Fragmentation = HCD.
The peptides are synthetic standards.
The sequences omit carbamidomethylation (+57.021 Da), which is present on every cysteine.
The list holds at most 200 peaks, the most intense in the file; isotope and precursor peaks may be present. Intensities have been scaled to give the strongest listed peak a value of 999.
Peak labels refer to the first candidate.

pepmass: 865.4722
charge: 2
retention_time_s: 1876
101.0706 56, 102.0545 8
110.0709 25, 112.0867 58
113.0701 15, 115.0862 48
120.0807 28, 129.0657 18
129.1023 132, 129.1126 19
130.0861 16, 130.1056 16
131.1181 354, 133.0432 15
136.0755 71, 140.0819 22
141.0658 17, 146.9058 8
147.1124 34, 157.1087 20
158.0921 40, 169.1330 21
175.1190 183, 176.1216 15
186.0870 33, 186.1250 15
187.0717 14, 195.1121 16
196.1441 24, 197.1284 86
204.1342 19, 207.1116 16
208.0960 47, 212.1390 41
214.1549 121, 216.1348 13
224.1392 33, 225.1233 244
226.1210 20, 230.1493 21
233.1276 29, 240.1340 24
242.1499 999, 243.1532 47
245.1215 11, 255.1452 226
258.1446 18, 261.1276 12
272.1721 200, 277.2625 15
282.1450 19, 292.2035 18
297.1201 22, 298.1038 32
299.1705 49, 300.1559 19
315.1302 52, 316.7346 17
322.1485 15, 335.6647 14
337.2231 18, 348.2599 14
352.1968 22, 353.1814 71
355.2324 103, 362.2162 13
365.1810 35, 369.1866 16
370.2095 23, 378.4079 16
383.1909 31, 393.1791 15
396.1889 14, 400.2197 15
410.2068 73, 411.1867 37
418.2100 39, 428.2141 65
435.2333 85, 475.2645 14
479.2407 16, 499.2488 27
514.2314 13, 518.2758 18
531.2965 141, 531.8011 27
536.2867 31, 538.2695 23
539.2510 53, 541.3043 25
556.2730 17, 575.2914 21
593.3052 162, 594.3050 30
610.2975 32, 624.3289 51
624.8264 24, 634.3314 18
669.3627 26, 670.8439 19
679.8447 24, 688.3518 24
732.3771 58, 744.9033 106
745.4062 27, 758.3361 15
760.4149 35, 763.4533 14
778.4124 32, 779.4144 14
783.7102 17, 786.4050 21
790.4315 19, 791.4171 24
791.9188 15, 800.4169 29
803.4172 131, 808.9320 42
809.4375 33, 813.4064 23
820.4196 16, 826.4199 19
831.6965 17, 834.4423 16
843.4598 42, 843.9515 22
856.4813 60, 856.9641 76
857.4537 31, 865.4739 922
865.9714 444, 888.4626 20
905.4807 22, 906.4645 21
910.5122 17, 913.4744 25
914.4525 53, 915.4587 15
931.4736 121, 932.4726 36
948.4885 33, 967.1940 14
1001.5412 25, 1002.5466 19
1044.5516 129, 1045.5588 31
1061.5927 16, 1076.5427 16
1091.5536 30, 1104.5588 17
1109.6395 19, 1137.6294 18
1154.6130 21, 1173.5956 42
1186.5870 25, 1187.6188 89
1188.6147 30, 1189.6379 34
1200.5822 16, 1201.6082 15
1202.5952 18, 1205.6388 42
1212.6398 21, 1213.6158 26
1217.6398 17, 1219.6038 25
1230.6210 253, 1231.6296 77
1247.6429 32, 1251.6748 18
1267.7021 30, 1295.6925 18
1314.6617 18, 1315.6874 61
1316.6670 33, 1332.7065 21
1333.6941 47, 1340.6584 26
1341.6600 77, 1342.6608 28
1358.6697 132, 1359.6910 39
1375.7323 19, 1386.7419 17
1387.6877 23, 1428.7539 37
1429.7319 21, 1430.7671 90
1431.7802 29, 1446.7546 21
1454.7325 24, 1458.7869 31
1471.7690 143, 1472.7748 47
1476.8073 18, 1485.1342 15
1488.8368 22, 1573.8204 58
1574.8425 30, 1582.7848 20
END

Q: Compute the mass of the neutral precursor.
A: 1728.930 Da. Working: subtract the proton mass 1.00728 from the m/z, then multiply by 2.

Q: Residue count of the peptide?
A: 15 residues long.

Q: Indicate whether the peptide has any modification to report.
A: The answer is no.

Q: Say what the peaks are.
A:
m/z 101.0706: immonium Q
m/z 102.0545: immonium E
m/z 112.0867: immonium R-NH3
m/z 129.1126: immonium R
m/z 136.0755: immonium Y
m/z 157.1087: y1-H2O
m/z 158.0921: y1-NH3
m/z 175.1190: y1
m/z 176.1216: y1 M+1
m/z 186.0870: internal-QG
m/z 187.0717: internal-GE
m/z 214.1549: a2
m/z 224.1392: b2-H2O
m/z 225.1233: b2-NH3
m/z 242.1499: b2
m/z 243.1532: b2 M+1
m/z 255.1452: y2-NH3
m/z 272.1721: y2
m/z 282.1450: internal-GEL-H2O
m/z 297.1201: internal-QGE-H2O
m/z 299.1705: internal-LQG
m/z 300.1559: internal-GEL
m/z 315.1302: internal-QGE
m/z 337.2231: b3-H2O
m/z 355.2324: b3
m/z 370.2095: internal-QLQ
m/z 418.2100: y3-NH3
m/z 428.2141: internal-LQGE
m/z 435.2333: y3
m/z 518.2758: y4-H2O
m/z 531.2965: y9++
m/z 531.8011: y9++ M+1
m/z 536.2867: y4
m/z 575.2914: y5-H2O
m/z 593.3052: y5
m/z 594.3050: y5 M+1
m/z 624.3289: y11++
m/z 624.8264: y11++ M+1
m/z 669.3627: b6
m/z 679.8447: y12-NH3++
m/z 688.3518: y12++
m/z 732.3771: y6-NH3
m/z 744.9033: y13++
m/z 745.4062: y13++ M+1
m/z 778.4124: b14++
m/z 800.4169: y14-NH3++
m/z 803.4172: y7-NH3
m/z 808.9320: y14++
m/z 809.4375: y14++ M+1
m/z 856.4813: prec-H2O++
m/z 856.9641: prec-NH3++
m/z 865.4739: prec++
m/z 865.9714: prec++ M+1
m/z 910.5122: b8
m/z 931.4736: y8-NH3
m/z 932.4726: y8-NH3 M+1
m/z 948.4885: y8
m/z 1044.5516: y9-NH3
m/z 1045.5588: y9-NH3 M+1
m/z 1061.5927: y9
m/z 1109.6395: a10
m/z 1137.6294: b10
m/z 1173.5956: y10-NH3
m/z 1230.6210: y11-NH3
m/z 1231.6296: y11-NH3 M+1
m/z 1247.6429: y11
m/z 1295.6925: b12
m/z 1358.6697: y12-NH3
m/z 1375.7323: y12
m/z 1430.7671: a13
m/z 1431.7802: a13 M+1
m/z 1458.7869: b13
m/z 1471.7690: y13-NH3
m/z 1472.7748: y13-NH3 M+1

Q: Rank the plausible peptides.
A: LQLQGELQARGTYPR, 99%